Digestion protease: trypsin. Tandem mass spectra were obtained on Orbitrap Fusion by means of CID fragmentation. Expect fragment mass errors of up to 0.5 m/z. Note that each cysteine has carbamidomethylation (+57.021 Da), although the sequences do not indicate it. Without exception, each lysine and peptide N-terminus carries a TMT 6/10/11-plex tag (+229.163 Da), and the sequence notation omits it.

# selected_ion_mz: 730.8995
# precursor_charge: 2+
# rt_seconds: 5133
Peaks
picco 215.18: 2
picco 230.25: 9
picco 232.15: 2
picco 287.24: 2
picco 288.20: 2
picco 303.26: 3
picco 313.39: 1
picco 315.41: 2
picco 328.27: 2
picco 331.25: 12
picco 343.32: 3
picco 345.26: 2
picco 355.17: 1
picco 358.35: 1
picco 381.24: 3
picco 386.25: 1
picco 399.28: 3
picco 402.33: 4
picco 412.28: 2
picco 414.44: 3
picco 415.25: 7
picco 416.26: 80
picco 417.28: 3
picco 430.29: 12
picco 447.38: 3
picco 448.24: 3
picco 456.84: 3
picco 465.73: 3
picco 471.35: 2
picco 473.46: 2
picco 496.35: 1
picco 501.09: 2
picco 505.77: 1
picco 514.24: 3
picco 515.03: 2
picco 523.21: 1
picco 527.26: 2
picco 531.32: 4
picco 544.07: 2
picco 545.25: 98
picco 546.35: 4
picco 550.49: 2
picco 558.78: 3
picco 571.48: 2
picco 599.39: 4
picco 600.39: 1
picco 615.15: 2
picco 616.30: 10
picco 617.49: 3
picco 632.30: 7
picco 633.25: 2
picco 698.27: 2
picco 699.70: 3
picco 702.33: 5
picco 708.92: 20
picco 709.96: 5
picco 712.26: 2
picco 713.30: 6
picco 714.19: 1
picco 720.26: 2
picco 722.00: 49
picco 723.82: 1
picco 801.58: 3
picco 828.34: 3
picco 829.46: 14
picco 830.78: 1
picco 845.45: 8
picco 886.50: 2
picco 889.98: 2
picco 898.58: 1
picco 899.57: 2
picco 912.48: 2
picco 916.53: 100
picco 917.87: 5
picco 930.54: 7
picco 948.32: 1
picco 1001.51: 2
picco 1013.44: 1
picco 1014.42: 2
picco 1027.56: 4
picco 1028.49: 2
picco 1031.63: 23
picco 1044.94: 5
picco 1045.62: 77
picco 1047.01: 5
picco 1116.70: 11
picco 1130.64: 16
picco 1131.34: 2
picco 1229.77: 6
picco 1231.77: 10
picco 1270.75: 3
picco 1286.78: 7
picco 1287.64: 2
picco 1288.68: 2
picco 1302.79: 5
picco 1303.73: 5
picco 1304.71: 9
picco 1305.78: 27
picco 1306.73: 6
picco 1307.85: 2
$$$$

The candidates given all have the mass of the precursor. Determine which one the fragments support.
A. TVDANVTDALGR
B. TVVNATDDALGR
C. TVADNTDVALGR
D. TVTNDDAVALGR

Answer: A

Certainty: firm
Ions assigned:
232.15: y2
345.26: y3
416.26: y4
531.32: y5
632.30: y6
845.45: y8
916.53: y9
1031.63: y10
1130.64: y11
331.25: b1
430.29: b2
545.25: b3
616.30: b4
829.46: b6
930.54: b7
1045.62: b8
1116.70: b9
1229.77: b10
1286.78: b11
399.28: y4-NH3
514.24: y5-NH3
412.28: b2-H2O
527.26: b3-H2O
1027.56: b8-H2O
303.26: a1
402.33: a2
722.00: precursor-H2O^2+
417.28: y4 iso1
546.35: b3 iso1
617.49: b4 iso1
633.25: y6 iso1
1287.64: b11 iso1